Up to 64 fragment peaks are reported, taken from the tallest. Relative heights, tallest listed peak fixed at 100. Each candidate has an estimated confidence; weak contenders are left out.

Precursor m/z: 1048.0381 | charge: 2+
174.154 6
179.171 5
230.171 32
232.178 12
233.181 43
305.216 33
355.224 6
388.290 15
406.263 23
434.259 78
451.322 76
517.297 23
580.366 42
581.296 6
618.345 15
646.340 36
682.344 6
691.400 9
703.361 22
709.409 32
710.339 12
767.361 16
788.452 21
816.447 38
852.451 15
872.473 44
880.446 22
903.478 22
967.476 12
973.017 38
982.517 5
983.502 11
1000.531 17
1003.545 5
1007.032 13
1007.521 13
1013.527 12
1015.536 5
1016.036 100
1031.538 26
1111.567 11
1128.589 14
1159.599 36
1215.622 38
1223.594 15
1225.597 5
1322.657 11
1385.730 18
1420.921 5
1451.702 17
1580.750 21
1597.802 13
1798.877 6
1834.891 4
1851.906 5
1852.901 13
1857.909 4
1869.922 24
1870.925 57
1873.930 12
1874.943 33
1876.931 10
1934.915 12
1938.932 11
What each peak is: cleaved tag at 305.216, a1 at 406.263, b1 at 434.259, y1 at 451.322, b2-CH4SO at 517.297, y2 at 580.366, b2 at 581.296, b3-CH4SO at 646.340, a3 at 682.344, y3-H2O at 691.400, b4-CH4SO at 703.361, y3 at 709.409, b3 at 710.339, b4 at 767.361, b5-CH4SO at 816.447, a5 at 852.451, y4 at 872.473, b5 at 880.446, b6-CH4SO at 903.478, b6 at 967.476, y5-H2O at 982.517, y5-NH3 at 983.502, y5 at 1000.531, prec-CH4SO++ at 1016.036, b7-CH4SO at 1031.538, y6-NH3 at 1111.567, y6 at 1128.589, b8-CH4SO at 1159.599, y7 at 1215.622, b8 at 1223.594, b9-CH4SO at 1322.657, y9 at 1385.730, b10-CH4SO at 1451.702, b11-CH4SO at 1580.750, y11-CH4SO at 1597.802
Top candidate: (tmtpro)-EM(ox)EGLSQQYEEK(tmtpro) (0.99)
Theoretical neutral mass: 2094.0436 Da | Protein match: Myosin-11 (Myh11, O08638) | Residues: 1400-1411 | Measured neutral mass: 2094.062 Da | Order not shown by the fragments: none

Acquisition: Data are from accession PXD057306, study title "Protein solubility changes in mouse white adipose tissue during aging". Source organism: Mus musculus. Conditions of this sample: run type: fraction series; material: white adipose tissue; fraction: basic pH reverse phase fraction 12. Proteolytic enzyme: trypsin. The instrument was Q Exactive HF, and the fragmentation method was HCD.